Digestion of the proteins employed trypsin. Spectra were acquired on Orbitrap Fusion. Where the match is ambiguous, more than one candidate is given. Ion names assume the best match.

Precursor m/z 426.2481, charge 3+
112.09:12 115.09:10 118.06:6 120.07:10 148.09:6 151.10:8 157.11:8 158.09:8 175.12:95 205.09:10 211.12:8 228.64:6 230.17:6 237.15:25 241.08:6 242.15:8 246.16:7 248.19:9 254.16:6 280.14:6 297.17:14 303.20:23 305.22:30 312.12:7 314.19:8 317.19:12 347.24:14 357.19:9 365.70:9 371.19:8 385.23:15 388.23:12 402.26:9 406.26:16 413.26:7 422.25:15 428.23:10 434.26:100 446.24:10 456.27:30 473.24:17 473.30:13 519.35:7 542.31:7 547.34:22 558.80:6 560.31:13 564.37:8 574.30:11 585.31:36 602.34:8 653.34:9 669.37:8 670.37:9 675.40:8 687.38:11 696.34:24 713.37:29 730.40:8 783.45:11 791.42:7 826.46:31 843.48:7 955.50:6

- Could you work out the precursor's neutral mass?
  Neutral mass = 3 × (m/z − 1.00728) = 1275.722 Da.

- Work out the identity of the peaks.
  {"175.12": "y1 +R", "402.26": "y3 +AR", "473.30": "y4 +A", "237.15": "y4 2+", "602.34": "y5 +E", "730.40": "y6 +Q", "365.70": "y6 2+", "843.48": "y7 +L", "422.25": "y7 2+", "434.26": "b1 +(tmtpro)-E", "547.34": "b2 +L", "675.40": "b3 +Q", "157.11": "y1-H2O", "158.09": "y1-NH3", "314.19": "y2-NH3", "385.23": "y3-NH3", "456.27": "y4-NH3", "228.64": "y4-NH3 2+", "585.31": "y5-NH3", "713.37": "y6-NH3", "357.19": "y6-NH3 2+", "826.46": "y7-NH3", "406.26": "a1", "519.35": "a2", "242.15": "int LQ", "371.19": "int LQE", "428.23": "int EAAR", "112.09": "immonium R-NH3", "305.22": "cleaved tag"}

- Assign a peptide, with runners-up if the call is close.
  (tmtpro)-ELQEAARR - almost certain, 99%

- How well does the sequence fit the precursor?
  Referenced to the computed m/z of 426.2479, the error is +0.4 ppm.

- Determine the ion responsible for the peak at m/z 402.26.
  The peak at m/z 402.26 comes from y3, that is, the last 3 residues (ARR), charge 1+.